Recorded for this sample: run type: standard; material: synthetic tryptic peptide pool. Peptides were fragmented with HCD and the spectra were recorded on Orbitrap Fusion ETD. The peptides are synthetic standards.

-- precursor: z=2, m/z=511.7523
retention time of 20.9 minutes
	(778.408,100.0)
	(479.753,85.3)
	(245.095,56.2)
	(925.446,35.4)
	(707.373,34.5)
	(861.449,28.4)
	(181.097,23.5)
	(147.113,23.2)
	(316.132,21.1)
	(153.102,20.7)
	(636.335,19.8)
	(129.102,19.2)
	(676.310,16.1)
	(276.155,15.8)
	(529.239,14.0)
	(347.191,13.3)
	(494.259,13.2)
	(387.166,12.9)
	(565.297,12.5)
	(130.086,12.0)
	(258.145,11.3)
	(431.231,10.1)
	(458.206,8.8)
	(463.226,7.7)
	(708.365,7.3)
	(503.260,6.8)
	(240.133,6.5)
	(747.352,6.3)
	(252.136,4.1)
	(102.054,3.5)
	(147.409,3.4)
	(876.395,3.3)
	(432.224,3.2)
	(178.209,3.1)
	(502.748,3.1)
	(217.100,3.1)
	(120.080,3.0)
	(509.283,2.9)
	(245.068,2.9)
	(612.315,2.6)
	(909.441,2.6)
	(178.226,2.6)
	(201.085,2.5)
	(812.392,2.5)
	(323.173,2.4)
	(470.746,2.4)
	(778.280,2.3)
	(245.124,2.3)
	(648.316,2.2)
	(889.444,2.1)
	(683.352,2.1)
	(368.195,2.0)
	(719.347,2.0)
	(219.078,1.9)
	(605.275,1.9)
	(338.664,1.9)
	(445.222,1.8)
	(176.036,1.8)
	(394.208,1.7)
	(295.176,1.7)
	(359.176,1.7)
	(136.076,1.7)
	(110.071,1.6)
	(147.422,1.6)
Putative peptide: PM[Oxidation]AAAAFAEK
Probability: 99%
Other candidates: none
Modifications: oxidation on M2
Elemental formula: C45H71N11O14S
Precursor error: -0.2 ppm
Intensity explained: 89%
Bonds covered: 9 of 9
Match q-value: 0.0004
Observed mass: 1021.490 Da
Cleavage: one end was not made by the enzyme
Assigned peaks: y1 147.113, y2 276.155, y3 347.191, y4 494.259, y5 565.297, y6 636.335, y7 707.373, y8 778.408, y9 925.446, y9²⁺ 463.226, b2 245.095, b3 316.132, b4 387.166, b5 458.206, b6 529.239, b7 676.310, b8 747.352, b9 876.395, y1-H2O 129.102, y1-NH3 130.086, y2-H2O 258.145, y9-CH4SO 861.449, y9-CH4SO²⁺ 431.231, b2-CH4SO 181.097, b3-CH4SO 252.136, b4-CH4SO 323.173, b5-CH4SO 394.208, b7-CH4SO 612.315, b8-CH4SO 683.352, b9-CH4SO 812.392, a2 217.100, a4 359.176, a7 648.316, a8 719.347, precursor-CH4SO²⁺ 479.753, precursor-H2O²⁺ 502.748, internal-AE 201.085, internal-M[Oxidation]A 219.078, imm(E) 102.054, imm(F) 120.080, y7 iso1 708.365